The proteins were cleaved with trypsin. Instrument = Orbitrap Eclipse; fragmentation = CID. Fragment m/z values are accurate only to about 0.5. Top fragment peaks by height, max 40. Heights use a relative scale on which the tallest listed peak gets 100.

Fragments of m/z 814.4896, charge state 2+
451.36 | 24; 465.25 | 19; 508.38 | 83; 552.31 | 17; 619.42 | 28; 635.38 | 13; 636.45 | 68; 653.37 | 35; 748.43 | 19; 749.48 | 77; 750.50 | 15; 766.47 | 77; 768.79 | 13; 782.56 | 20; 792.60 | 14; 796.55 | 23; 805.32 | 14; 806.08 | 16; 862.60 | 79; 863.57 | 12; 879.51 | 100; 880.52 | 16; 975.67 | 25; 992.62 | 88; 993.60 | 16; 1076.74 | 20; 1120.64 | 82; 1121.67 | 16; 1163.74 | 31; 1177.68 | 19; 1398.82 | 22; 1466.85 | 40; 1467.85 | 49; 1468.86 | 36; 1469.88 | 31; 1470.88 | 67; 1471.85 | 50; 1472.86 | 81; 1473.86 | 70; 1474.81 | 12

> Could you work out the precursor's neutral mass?
Computed: 1626.965 Da. Method: (m/z − 1.00728) × 2.

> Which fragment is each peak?
451.36 y1, 465.25 b1, 508.38 y2, 552.31 b2, 619.42 y3-NH3, 635.38 b3-H2O, 636.45 y3, 653.37 b3, 748.43 b4-H2O, 749.48 y4, 750.50 y4 iso1, 766.47 b4, 805.32 p-H2O++, 862.60 y5, 863.57 y5 iso1, 879.51 b5, 880.52 b5 iso1, 975.67 y6, 992.62 b6, 993.60 b6 iso1, 1076.74 y7, 1120.64 b7, 1121.67 b7 iso1, 1163.74 y8, 1177.68 b8

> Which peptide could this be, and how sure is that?
(+304.21)-C(+57.02)STILLQGK(+304.21) [0.99]

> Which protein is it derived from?
Sodium/potassium-transporting ATPase subunit alpha-3 (ATP1A3, P13637), residues 508 to 516.

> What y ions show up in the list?
y1, y2, y3, y4, y5, y6, y7 and y8.